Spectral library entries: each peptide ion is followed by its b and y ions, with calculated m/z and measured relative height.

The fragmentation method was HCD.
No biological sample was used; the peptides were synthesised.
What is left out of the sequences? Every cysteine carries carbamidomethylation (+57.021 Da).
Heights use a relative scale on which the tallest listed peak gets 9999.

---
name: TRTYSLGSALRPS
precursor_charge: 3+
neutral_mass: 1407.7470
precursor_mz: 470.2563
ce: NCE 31
mz_values: [106.050,203.103,258.156,272.166,305.153,315.682,359.204,361.695,390.206,472.288,522.267,543.325,603.833,609.299,630.357,687.378,722.383,779.405,800.462,866.437,937.474]
intensity_values: [1500,3000,400,700,600,400,3100,200,200,8798,1700,5600,600,9999,4299,8300,2500,2400,400,700,200]
annotation: ["y1+","y2+","b2+","y5++","b5++","y6++","y3+","b6++","b7++","y4+","b4+","y5+","b11++","b5+","y6+","y7+","b6+","b7+","y8+","b8+","b9+"]

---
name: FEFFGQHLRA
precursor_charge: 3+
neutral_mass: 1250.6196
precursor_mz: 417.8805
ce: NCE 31
mz_values: [246.156,248.653,277.118,341.193,359.240,414.727,488.262,496.299,624.358,681.379,828.448]
intensity_values: [1600,1200,3501,3501,2600,6801,4099,4899,1500,9999,3798]
annotation: ["y2+","y4++","b2+","y6++","y3+","y7++","y8++","y4+","y5+","y6+","y7+"]

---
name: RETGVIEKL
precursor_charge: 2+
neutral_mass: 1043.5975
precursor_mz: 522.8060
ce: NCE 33
mz_values: [132.102,260.197,286.151,389.239,444.220,457.259,502.324,543.289,656.373,785.415,913.510]
intensity_values: [300,3300,200,700,600,300,200,5097,6601,9999,600]
annotation: ["y1+","y2+","b2+","y3+","b4+","b8++","y4+","b5+","b6+","b7+","b8+"]

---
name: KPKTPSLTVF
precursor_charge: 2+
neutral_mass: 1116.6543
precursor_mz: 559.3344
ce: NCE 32
mz_values: [166.086,226.155,265.155,320.195,354.250,366.202,376.737,427.261,455.298,476.795,552.350,639.382,663.371,752.466,764.419,853.514,892.514,952.583,989.567]
intensity_values: [8471,1999,6821,235,588,353,1294,7997,2118,3530,118,1059,706,3764,118,9999,353,3176,1177]
annotation: ["y1+","b2+","y2+","b6++","b3+","y3+","b7++","b8++","b4+","b9++","b5+","b6+","y6+","b7+","y7+","b8+","y8+","b9+","y9+"]

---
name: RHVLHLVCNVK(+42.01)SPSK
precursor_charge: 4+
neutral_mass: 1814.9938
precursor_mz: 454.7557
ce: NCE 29
mz_values: [147.113,166.102,209.618,234.145,285.849,294.671,322.193,331.198,339.192,344.205,377.206,378.735,393.236,401.227,418.230,428.269,506.320,508.285,557.303,565.306,588.335,614.840,643.379,687.404,756.463,855.531]
intensity_values: [1700,100,500,1600,500,300,6000,5497,500,700,200,6899,600,100,6699,4599,1899,4599,100,8598,9999,5297,2500,500,1200,1400]
annotation: ["y1+","y3++","y4++","y2+","b7+++","y5++","b5++","y3+","b8+++","y6++","b9+++","b6++","b3+","y7++","y4+","b7++","b4+","b8++","b14+++","b9++","y5+","b10++","b5+","y6+","b6+","b7+"]

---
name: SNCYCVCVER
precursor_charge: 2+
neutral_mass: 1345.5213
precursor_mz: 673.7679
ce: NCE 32
mz_values: [175.119,202.082,304.162,362.113,403.230,411.683,493.215,525.176,563.261,573.230,662.329,822.360,985.423,1145.454]
intensity_values: [1700,3000,1500,2900,1300,200,200,300,5898,900,4299,9999,6201,3200]
annotation: ["y1+","b2+","y2+","b3+","y3+","y6++","y7++","b4+","y4+","y8++","y5+","y6+","y7+","y8+"]

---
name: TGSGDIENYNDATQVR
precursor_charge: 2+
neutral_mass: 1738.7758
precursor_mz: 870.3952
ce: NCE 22
mz_values: [175.119,274.187,402.246,418.157,503.294,531.241,574.331,660.284,689.358,774.326,791.361,803.401,937.390,966.464,1080.507,1166.460,1209.549,1322.634]
intensity_values: [2856,1608,2678,3215,1608,3034,2856,3750,2678,1608,2500,6430,1250,4643,8930,1250,9999,2856]
annotation: ["y1+","y2+","y3+","b5+","y4+","b6+","y5+","b7+","y6+","b8+","y14++","y7+","b9+","y8+","y9+","b11+","y10+","y11+"]

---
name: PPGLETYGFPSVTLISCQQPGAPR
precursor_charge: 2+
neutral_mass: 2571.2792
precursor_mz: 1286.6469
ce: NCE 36
mz_values: [175.119,252.134,272.172,365.218,494.261,497.283,595.309,758.372,815.393,913.431,962.462,1000.463,1113.547,1226.631,1327.679,1513.779,1610.832,1757.900]
intensity_values: [500,1700,700,2099,2800,4299,900,600,800,600,1600,2500,1700,700,1899,700,9999,800]
annotation: ["y1+","b3+","y2+","b4+","b5+","y5+","b6+","b7+","b8+","y8+","b9+","y9+","y10+","y11+","y12+","y14+","y15+","y16+"]

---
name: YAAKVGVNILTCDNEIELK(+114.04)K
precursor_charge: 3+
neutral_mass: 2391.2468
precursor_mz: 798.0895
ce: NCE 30
mz_values: [147.113,235.108,306.145,389.251,402.224,434.240,458.766,494.277,502.335,515.308,533.308,565.832,590.330,631.377,631.806,689.398,738.872,744.461,760.382,803.441,824.904,873.504,916.525,980.014,987.547,1029.609,1044.062,1079.580,1102.574,1130.657,1262.604,1363.652,1476.736]
intensity_values: [1999,2700,700,3999,2600,500,2700,200,3501,1100,1700,1400,600,4799,1200,1600,800,4199,800,9999,1200,1899,7797,600,2900,2099,400,800,3100,700,3701,4899,1000]
annotation: ["y1+","b2+","b3+","y2+","b8++","b4+","b9++","y7++","y3+","b10++","b5+","b11++","b6+","y4+","y9++","b7+","y11++","y5+","b14++","b8+","b15++","y6+","b9+","y16++","y7+","b10+","y17++","y18++","y8+","b11+","y9+","y10+","y11+"]

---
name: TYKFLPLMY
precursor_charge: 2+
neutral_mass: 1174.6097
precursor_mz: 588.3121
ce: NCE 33
mz_values: [182.081,265.118,313.122,375.713,393.213,426.206,432.255,497.775,523.258,540.282,636.343,653.366,750.419,863.503,911.506,994.543,1074.569]
intensity_values: [9999,1500,7499,3100,1000,300,200,200,3701,2900,500,6699,2600,9301,1200,1400,100]
annotation: ["y1+","b2+","y2+","b6++","b3+","y3+","b7++","b8++","y4+","b4+","y5+","b5+","b6+","b7+","y7+","b8+","y8+"]

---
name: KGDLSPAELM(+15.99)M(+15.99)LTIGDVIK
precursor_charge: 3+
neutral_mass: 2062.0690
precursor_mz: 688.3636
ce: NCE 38
mz_values: [147.113,186.124,260.197,301.151,359.265,399.703,414.235,456.245,474.292,501.267,529.763,531.314,576.804,644.398,669.357,745.445,798.399,858.529,911.483,1005.565,1058.519]
intensity_values: [5097,400,3701,1500,2500,600,1600,1200,1100,3601,600,4899,200,3798,3999,7900,9999,3200,5200,800,1500]
annotation: ["y1+","b2+","y2+","b3+","y3+","b8++","b4+","b9++","y4+","b5+","b10++","y5+","y10++","y6+","b7+","y7+","b8+","y8+","b9+","y9+","b10+"]

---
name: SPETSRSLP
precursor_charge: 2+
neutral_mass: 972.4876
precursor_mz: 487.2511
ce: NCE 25
mz_values: [116.071,185.092,314.135,373.177,429.719,443.735,559.320,660.367,745.348,789.410,858.432]
intensity_values: [7402,2600,1100,1800,3899,6098,1999,2600,1600,3501,9999]
annotation: ["y1+","b2+","b3+","b7++","b8++","y8++","y5+","y6+","b7+","y7+","b8+"]

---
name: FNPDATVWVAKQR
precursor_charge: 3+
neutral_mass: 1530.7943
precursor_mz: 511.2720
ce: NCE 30
mz_values: [175.119,262.119,301.193,303.178,394.232,431.272,443.767,494.290,502.310,529.809,587.322,601.378,635.849,692.870,787.457,886.526,987.573,1058.611,1173.637]
intensity_values: [500,2500,100,400,600,600,500,500,2199,1600,2199,1800,9999,400,3701,1100,700,500,400]
annotation: ["y1+","b2+","y5++","y2+","y6++","y3+","y7++","y8++","y4+","y9++","y10++","y5+","y11++","y12++","y6+","y7+","y8+","y9+","y10+"]